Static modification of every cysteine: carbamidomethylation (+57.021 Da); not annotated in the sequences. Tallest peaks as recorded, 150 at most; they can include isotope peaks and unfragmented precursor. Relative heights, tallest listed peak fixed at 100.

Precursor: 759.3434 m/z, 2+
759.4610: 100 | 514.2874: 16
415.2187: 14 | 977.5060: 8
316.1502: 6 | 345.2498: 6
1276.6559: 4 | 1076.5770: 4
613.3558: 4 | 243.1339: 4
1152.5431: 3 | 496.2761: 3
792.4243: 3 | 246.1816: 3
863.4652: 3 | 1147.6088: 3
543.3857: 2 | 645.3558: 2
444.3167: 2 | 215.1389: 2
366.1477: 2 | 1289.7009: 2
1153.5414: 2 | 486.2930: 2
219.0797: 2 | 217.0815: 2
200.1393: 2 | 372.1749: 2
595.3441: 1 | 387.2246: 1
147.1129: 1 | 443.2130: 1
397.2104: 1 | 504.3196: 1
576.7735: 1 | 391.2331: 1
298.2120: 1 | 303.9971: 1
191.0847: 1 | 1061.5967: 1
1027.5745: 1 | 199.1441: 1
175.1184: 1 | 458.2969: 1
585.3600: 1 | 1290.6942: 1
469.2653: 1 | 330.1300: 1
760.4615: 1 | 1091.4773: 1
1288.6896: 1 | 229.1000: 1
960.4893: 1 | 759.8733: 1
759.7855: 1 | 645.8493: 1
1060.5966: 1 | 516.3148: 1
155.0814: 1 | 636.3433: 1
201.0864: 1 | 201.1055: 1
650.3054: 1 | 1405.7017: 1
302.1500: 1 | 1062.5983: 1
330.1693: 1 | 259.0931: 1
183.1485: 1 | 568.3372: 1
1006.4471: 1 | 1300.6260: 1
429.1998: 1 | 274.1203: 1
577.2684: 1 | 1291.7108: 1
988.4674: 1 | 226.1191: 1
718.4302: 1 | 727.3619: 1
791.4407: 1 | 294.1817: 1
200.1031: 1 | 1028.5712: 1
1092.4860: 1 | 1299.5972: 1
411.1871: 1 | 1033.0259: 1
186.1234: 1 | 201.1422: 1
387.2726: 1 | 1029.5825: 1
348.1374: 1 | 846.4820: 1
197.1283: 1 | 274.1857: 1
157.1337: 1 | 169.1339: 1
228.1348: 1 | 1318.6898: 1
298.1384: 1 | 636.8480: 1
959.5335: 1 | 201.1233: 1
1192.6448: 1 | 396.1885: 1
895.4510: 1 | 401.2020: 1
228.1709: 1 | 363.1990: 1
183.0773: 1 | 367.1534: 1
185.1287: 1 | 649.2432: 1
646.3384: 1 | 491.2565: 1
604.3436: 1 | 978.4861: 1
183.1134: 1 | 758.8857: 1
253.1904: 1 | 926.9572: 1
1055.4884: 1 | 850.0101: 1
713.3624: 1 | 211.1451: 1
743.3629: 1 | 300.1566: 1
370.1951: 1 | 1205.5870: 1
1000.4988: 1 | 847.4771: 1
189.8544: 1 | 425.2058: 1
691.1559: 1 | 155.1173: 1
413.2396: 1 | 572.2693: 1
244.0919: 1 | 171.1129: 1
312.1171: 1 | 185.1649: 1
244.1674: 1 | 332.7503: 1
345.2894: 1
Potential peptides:
1. M(ox)AFPCFDEPLFK (prob. 90%)
Mods: oxidation on M1; Mass error: -0.5 ppm; Intensity explained: 7%; Cleavages seen: 7 of 11; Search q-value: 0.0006; Precursor neutral mass: 1516.672 Da
Explained peaks: 147.1129 (y1), 294.1817 (y2), 504.3196 (y4), 895.4510 (y7), 1055.4884 (y8), 1152.5431 (y9), 576.7735 (y9²⁺), 1299.5972 (y10), 650.3054 (y10²⁺), 219.0797 (b2), 366.1477 (b3), 155.0814 (b2-CH4SO), 302.1500 (b3-CH4SO), 348.1374 (b3-H2O), 191.0847 (a2), 367.1534 (b3 isotope), 1153.5414 (y9 isotope)
Further peaks fit a co-eluting peptide: IEEAVNAFEELVR, charge 2, m/z 759.89; its peaks: 175.1184 (y1), 243.1339 (b2), 274.1857 (y2), 372.1749 (b3), 387.2726 (y3), 443.2130 (b4), 516.3148 (y4), 645.3558 (y5), 727.3619 (b7), 792.4243 (y6), 863.4652 (y7), 977.5060 (y8), 1076.5770 (y9), 1147.6088 (y10), 1276.6559 (y11), 1405.7017 (y12)

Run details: The sample is from Bos taurus. Digested with trypsin. Acquisition: HCD on Q Exactive.